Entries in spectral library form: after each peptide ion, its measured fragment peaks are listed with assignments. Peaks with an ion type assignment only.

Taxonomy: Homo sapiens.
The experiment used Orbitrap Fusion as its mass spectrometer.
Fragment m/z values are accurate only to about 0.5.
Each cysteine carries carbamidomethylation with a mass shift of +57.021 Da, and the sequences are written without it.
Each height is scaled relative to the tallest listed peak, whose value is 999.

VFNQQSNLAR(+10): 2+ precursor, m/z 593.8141
120.11 999 (F immonium)
185.13 436 (y1)
219.16 722 (a2)
247.14 243 (b2)
256.13 226 (y2)
369.19 194 (y3)
483.26 200 (y4)
570.29 657 (y5)
571.26 236 (y5 iso1)
698.35 582 (y6)
699.35 209 (y6 iso1)
809.36 237 (y7-NH3)
826.40 566 (y7)
827.42 180 (y7 iso1)
940.44 926 (y8)
941.42 417 (y8 iso1)
ID confidence: very strong

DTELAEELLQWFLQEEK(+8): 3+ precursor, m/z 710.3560
159.08 807 (W immonium)
189.06 413 (a2)
199.05 666 (b2-H2O)
217.07 291 (b2)
266.10 189 (y2-H2O)
284.13 254 (y2)
328.10 679 (b3-H2O or y5^2)
346.10 449 (b3)
413.20 235 (y3)
441.19 156 (b4-H2O)
459.19 235 (b4)
512.24 136 (b5-H2O)
523.24 239 (y4-H2O)
530.19 257 (b5)
541.24 485 (y4)
549.40 195 (y8-H2O^2)
558.16 191 (y8^2)
641.27 141 (b6-H2O)
654.38 774 (y5)
655.31 234 (y5 iso1)
659.34 205 (b6)
770.32 180 (b7-H2O)
788.27 375 (b7)
789.32 173 (b7 iso1)
800.39 126 (y12^2)
801.42 921 (y6)
802.42 328 (y6 iso1)
901.38 231 (b8)
902.34 149 (b8 iso1)
987.43 999 (y7)
988.41 509 (y7 iso1)
1097.49 158 (y8-H2O)
1115.50 381 (y8)
1116.50 221 (y8 iso1)
1228.57 207 (y9)
ID confidence: very strong

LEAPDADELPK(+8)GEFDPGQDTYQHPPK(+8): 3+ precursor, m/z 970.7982
175.08 148 (y3^2)
215.10 464 (a2)
234.21 208 (y2-H2O)
243.07 716 (b2)
252.13 295 (y2)
314.15 171 (b3)
349.22 999 (y3)
350.22 116 (y3 iso1)
486.29 119 (y4)
614.28 121 (y5)
638.44 590 (y11^2)
712.38 117 (b7)
866.48 325 (y23^3)
878.45 223 (y7)
879.42 121 (y7 iso1)
975.39 198 (y8-H2O)
978.83 233 (y17^2)
993.45 161 (y8)
1157.64 125 (y20^2)
1161.52 116 (y10-NH3)
1178.51 135 (y10)
1258.52 167 (y11-NH3)
1275.53 689 (y11)
1276.55 438 (y11 iso1)
ID confidence: very strong